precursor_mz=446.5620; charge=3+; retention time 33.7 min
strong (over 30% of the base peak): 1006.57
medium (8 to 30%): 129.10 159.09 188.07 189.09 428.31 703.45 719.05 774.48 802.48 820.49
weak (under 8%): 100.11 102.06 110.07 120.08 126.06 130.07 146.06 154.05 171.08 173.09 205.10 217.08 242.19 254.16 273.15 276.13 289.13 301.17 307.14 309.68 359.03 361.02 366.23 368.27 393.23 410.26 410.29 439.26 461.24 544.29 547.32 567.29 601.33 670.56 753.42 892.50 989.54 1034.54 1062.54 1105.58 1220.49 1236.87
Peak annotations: 102.06 E immonium, 110.07 H immonium, 159.09 W immonium, 189.09 a2, 205.10 y1, 217.08 b2, 254.16 PR internal, 276.13 y2, 547.32 PRHR internal, 567.29 b10^2+, 753.42 y6, 892.50 y7-NH3, 989.54 y8-NH3, 1006.57 y8, 1034.54 a9, 1062.54 b9
Candidate peptides:
1) SEDPRHRALAW: secure, 99%
Mass error: +0.4 ppm; Intensity explained: 43%; Backbone bonds with an ion: 5 of 10

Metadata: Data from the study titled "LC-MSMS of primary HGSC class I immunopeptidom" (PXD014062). The sample comes from Homo sapiens. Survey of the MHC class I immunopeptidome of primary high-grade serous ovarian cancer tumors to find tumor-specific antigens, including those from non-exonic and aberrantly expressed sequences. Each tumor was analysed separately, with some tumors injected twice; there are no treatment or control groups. Peptides analyzed as is, no protease digest. Data were collected on Q Exactive HF.